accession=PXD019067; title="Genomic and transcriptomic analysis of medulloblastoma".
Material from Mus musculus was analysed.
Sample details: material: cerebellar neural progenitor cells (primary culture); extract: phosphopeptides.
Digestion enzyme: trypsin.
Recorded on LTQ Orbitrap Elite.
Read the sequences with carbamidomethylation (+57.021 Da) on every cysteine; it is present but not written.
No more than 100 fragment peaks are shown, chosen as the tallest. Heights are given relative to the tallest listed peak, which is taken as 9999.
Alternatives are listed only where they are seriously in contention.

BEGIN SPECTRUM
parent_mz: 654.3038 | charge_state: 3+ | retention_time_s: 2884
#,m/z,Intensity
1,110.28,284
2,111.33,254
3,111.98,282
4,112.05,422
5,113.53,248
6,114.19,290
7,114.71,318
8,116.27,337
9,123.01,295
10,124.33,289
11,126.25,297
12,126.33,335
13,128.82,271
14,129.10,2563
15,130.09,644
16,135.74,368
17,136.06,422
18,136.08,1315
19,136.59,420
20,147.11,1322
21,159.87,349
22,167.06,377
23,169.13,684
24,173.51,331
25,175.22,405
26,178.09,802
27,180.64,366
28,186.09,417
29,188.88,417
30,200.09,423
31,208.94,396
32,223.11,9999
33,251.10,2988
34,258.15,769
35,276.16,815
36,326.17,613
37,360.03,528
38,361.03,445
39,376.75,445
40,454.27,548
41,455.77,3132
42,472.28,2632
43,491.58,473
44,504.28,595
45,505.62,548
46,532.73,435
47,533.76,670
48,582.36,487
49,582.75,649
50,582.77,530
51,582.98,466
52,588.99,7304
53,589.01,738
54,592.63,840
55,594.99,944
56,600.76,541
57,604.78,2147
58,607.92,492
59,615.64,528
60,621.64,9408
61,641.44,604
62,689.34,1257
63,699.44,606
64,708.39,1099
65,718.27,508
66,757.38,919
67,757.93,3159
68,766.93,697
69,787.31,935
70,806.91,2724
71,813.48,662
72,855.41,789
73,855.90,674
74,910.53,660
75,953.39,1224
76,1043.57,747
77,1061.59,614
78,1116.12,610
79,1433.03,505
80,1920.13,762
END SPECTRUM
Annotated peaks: y1 = 147.11, y2 = 276.16, y4 = 472.28, y6 = 699.44, y7 = 813.48, y8 = 910.53, y8++ = 455.77, y14++ = 855.90, b2 = 251.10, b6 = 787.31, y1-H2O = 129.10, y1-NH3 = 130.09, y2-H2O = 258.15, y4-H2O = 454.27, y5-H2O = 582.36, y13-H3PO4++ = 757.38, y14-H3PO4++ = 806.91, b6-H3PO4 = 689.34, b8-H3PO4 = 953.39, b10-H3PO4++ = 582.75, a2 = 223.11, parent-H3PO4+++ = 621.64, internal PVE = 326.17, immonium Y = 136.08
Sequence: SYVNRS[Phospho]PS[Phospho]PNVKPVEK
Posterior probability: 99%
Mods: phosphorylation on S6 and phosphorylation on S8
Elemental formula: C79H131N23O31P2
Calculated monoisotopic mass: 1959.8857 Da
Cleavages seen: 8 of 15
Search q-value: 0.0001
Source protein: BCLAF1 and THRAP3 family member 3 (Bclaf3, A2AG58)
Stretches of unproven order: S1-Y2, V3-S6, P7-S8, V11-K12, P13-V14